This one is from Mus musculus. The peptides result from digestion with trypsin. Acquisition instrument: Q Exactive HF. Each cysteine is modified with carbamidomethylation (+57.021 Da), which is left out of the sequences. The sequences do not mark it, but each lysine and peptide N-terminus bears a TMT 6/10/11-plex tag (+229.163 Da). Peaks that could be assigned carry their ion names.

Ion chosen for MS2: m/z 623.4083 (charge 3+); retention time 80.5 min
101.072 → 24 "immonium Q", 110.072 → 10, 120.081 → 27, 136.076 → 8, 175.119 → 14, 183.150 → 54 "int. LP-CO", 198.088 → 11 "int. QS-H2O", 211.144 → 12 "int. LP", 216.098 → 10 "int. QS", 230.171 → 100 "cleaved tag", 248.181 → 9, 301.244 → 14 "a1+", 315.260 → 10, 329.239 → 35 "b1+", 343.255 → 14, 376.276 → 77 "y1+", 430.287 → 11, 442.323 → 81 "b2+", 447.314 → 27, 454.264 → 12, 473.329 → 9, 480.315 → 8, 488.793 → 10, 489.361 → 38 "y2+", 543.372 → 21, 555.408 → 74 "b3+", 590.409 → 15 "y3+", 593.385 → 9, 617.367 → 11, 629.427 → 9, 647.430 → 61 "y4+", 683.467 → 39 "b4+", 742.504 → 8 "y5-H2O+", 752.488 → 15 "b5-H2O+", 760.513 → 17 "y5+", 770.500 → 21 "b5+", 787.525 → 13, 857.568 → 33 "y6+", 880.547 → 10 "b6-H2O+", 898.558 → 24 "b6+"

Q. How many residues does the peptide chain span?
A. The peptide has 13 residues.

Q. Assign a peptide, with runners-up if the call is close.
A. VIIQSQLPIGTLK - 0.99